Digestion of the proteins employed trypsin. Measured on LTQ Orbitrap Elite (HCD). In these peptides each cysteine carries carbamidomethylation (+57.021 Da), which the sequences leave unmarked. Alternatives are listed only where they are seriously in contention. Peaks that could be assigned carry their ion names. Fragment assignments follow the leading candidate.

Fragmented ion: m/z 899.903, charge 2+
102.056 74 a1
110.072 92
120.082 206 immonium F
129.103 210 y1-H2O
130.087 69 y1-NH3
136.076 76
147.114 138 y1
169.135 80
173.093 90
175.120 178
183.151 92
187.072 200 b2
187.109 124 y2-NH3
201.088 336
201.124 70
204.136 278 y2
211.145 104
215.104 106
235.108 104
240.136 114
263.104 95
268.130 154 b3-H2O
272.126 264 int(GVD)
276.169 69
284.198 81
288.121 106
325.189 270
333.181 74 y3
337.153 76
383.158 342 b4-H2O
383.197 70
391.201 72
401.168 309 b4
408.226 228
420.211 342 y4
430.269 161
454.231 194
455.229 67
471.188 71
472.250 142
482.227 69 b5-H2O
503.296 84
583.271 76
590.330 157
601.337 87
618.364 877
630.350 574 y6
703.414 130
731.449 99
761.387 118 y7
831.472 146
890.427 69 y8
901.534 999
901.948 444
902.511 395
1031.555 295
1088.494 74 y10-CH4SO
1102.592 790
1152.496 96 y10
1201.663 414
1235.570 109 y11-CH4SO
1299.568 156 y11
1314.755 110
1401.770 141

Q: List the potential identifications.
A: EGVDVFDM(ox)EMPISEGK [99%]